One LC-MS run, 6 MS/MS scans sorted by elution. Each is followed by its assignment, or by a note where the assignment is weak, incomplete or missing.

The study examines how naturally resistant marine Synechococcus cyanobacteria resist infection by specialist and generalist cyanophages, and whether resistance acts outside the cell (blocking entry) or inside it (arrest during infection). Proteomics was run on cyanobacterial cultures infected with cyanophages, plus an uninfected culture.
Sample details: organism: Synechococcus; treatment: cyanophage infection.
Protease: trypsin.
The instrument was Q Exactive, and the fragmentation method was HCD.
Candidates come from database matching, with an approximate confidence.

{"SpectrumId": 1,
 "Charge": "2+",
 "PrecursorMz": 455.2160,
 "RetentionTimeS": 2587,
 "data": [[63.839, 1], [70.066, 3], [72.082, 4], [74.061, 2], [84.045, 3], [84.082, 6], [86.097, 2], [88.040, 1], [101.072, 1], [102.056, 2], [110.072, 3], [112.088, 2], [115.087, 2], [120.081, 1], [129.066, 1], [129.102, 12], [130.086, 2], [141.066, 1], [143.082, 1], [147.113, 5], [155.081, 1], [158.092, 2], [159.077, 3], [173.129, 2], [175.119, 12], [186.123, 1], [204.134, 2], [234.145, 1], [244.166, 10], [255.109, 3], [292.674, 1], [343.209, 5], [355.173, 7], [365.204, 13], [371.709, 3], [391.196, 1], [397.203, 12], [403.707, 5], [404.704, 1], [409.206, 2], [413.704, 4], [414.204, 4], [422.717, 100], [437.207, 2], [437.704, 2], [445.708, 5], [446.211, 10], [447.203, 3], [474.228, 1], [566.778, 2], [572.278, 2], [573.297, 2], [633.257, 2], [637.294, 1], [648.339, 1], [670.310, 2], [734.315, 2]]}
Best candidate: DRVM[Oxidation]SER as its M+1 isotope (60%)
Observed mass: 908.417 Da (M+1 peak)
Annotation:
ion	m/z
y1	175.12
y3	391.20
y5	637.29
y6++	397.20
b6	734.32
y1-NH3	158.09
y4-CH4SO	474.23
y5-CH4SO	573.30
y6-CH4SO++	365.20
b2-NH3	255.11
a1	88.04
a3	343.21
precursor-CH4SO++	422.72
precursor-H2O++	445.71
immonium V	72.08
immonium E-H2O	84.05
immonium E	102.06
immonium R-NH3	112.09
precursor-H2O++ isotope	446.21

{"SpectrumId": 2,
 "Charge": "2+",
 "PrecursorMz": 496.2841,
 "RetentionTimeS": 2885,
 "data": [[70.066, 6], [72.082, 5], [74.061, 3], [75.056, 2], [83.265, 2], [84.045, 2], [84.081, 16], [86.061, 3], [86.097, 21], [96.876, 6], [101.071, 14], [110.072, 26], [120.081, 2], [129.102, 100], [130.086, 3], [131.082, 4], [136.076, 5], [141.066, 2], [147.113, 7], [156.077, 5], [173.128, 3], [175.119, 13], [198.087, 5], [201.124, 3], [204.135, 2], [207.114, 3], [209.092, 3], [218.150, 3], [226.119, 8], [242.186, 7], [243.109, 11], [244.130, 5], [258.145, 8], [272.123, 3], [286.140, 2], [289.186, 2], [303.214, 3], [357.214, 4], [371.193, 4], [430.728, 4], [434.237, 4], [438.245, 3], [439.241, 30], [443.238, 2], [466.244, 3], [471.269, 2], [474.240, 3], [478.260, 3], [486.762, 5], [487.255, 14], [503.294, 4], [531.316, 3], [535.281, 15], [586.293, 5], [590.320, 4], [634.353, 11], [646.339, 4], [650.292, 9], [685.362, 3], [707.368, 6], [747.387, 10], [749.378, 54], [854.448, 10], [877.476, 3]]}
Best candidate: IKDVTSTAR as its M+1 isotope (99%)
Observed mass: 990.554 Da (M+1 peak); Order taken from the database: S6-A8
Annotation:
ion	m/z
y1	175.12
y4	434.24
y5	535.28
y6	634.35
y7	749.38
y8	877.48
y8++	439.24
b2	242.19
b3	357.21
y8-NH3++	430.73
immonium V	72.08
immonium T	74.06
immonium K-NH3	84.08
immonium L/I	86.10

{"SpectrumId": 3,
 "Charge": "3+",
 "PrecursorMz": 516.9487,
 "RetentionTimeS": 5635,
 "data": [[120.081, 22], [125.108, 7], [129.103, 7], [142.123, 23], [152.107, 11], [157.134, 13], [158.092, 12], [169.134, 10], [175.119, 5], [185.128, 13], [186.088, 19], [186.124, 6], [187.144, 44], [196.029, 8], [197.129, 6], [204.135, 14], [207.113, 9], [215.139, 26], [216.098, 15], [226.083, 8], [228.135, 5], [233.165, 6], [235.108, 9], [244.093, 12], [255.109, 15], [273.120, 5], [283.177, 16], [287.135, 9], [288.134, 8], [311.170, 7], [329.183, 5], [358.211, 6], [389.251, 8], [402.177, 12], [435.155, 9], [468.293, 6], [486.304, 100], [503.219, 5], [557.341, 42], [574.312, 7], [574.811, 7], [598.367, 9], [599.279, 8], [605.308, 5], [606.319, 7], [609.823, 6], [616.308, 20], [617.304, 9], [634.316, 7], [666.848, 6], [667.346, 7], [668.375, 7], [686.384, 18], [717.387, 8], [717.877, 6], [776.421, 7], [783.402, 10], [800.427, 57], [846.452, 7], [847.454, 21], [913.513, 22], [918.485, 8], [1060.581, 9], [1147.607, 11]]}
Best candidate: no confident match
Observed mass: 1547.824 Da

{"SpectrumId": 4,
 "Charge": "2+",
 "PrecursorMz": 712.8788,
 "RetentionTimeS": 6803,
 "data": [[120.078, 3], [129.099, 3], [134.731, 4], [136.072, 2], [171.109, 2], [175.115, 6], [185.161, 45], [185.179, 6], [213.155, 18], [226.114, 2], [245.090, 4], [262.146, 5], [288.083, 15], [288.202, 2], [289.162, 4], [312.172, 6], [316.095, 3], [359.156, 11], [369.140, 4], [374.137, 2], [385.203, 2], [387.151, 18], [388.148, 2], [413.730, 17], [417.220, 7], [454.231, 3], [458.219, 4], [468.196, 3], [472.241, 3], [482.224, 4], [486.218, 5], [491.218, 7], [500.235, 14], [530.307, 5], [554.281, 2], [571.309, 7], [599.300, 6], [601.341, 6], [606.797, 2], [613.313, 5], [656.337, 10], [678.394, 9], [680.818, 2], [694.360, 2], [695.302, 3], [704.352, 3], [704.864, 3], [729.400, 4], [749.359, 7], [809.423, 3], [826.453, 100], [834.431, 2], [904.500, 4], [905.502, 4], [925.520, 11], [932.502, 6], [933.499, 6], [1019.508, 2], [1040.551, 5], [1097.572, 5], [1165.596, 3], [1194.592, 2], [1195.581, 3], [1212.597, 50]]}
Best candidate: IVN[Deamidated]GDVPQALQNR (99%)
Observed mass: 1423.743 Da; Order taken from the database: N12-R13
Annotation:
ion	m/z
y2	289.16
y3	417.22
y4	530.31
y5	601.34
y6	729.40
y7	826.45
y7++	413.73
y8	925.52
y9	1040.55
y10	1097.57
y11	1212.60
y11++	606.80
y12++	656.34
b5	500.24
b6	599.30
y7-NH3	809.42
y11-H2O	1194.59
y11-NH3	1195.58
b5-H2O	482.22
a5	472.24
a6	571.31
int. N[Deamidated]GD	288.08
int. VN[Deamidated]GD	387.15

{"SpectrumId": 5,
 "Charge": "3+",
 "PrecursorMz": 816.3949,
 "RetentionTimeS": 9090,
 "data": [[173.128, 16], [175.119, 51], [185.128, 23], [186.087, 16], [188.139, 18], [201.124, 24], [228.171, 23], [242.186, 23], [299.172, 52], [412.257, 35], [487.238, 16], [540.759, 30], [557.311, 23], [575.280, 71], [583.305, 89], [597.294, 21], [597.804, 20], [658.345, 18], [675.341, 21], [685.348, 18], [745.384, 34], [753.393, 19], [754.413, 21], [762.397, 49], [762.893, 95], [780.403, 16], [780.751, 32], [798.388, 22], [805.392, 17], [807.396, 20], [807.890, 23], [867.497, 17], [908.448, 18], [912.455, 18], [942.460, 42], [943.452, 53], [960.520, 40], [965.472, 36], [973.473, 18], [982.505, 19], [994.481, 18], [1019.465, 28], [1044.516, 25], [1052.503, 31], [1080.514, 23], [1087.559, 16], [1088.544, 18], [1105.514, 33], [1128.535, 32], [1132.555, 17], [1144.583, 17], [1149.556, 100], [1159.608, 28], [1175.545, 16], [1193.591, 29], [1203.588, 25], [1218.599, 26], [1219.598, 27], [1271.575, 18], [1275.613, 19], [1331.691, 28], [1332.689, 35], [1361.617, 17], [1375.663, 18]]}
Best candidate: no reliable match
Observed mass: 2446.163 Da

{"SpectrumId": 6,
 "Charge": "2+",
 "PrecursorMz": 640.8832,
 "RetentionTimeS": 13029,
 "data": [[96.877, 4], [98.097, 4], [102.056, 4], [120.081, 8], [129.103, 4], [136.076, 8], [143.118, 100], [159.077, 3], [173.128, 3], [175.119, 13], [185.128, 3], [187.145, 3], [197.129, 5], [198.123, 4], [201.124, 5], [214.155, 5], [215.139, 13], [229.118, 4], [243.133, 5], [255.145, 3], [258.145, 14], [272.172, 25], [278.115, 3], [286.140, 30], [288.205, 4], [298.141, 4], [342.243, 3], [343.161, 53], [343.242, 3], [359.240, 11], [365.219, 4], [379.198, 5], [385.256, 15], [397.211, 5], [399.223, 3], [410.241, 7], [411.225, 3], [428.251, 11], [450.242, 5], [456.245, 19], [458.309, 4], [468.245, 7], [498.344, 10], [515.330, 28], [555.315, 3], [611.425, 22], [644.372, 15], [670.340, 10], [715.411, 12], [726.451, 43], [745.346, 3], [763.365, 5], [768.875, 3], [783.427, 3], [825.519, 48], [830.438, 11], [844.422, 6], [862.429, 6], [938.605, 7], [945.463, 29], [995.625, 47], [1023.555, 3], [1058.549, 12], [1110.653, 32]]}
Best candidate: [Carbamidomethyl]-LDGLVDLIIPR (85%)
Observed mass: 1279.752 Da; Order taken from the database: none
Annotation:
ion	m/z
y1	175.12
y2	272.17
y3	385.26
y4	498.34
y5	611.43
y6	726.45
y7	825.52
y8	938.61
y9	995.63
y10	1110.65
b2	286.14
b3	343.16
b4	456.25
b5	555.32
b6	670.34
b7	783.43
y2-NH3	255.15
a1	143.12
a2	258.15
a4	428.25
int. DL-CO	201.12
int. DL	229.12